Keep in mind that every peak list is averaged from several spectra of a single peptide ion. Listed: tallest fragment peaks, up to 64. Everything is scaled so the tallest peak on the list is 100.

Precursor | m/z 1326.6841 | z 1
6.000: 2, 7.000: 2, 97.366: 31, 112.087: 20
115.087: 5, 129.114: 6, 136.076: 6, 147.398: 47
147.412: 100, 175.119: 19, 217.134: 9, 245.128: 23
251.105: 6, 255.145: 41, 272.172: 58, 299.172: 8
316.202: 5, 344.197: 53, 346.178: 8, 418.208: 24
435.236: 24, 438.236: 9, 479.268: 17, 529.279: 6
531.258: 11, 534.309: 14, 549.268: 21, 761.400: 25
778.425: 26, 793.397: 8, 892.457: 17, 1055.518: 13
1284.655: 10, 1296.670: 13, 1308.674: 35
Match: YSIGQPFVYPR
Confidence in the match: 99%
Other contenders: none
Chemical formula: C64H91N15O16 | Monoisotopic mass: 1325.6768 Da | Intensity explained: 51% | Cleavages seen: 6 of 10 | Protein match: Citrate synthase (gltA, P0ABH7) | Protein positions: 179-189
Fragment ions:
* 175.119 = y1
* 272.172 = y2
* 435.236 = y3
* 534.309 = y4
* 778.425 = y6
* 251.105 = b2
* 549.268 = b5
* 793.397 = b7
* 892.457 = b8
* 1055.518 = b9
* 761.400 = y6-17
* 531.258 = b5-18
* 1308.674 = precursor-18
* 299.172 = int. IGQ
* 344.197 = int. PFV
* 112.087 = imm. R-17
* 129.114 = imm. R
* 136.076 = imm. Y

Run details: organism=Escherichia coli. Fragmented using HCD.